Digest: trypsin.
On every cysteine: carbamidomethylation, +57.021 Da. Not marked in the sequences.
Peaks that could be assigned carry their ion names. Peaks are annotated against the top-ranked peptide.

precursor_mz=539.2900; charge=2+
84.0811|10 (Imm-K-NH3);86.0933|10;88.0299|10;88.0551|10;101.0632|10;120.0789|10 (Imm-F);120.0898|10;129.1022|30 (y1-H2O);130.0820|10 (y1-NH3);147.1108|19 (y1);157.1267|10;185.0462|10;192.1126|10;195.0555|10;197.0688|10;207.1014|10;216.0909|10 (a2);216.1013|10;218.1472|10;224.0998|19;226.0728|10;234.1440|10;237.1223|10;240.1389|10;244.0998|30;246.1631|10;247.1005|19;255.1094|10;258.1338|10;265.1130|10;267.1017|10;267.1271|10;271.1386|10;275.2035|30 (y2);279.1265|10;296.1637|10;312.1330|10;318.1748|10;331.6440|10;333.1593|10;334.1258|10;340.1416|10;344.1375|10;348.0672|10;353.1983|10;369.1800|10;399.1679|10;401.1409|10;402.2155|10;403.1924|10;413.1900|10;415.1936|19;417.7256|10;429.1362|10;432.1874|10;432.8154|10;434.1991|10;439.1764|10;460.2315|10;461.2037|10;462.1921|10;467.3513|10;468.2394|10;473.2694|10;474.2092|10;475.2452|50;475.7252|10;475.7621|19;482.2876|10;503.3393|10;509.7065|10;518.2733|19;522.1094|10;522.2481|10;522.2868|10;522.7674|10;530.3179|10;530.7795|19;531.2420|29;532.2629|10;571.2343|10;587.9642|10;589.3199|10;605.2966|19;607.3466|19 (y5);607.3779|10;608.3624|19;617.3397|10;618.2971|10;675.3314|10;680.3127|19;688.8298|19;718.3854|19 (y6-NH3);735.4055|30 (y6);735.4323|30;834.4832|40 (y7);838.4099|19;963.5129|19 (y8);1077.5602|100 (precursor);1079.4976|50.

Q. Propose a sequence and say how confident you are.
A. NEVQNAFKK
Probability correct: 0.99

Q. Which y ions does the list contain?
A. y1, y2, y5, y6, y7 and y8.

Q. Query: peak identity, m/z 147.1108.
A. The identity of the m/z 147.1108 peak is y1: the last residue (K), charge 1+.

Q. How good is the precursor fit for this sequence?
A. Taking 539.2880 as the calculated m/z, the error equals +3.7 ppm.

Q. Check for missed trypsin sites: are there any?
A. Missed sites: 1, after K8.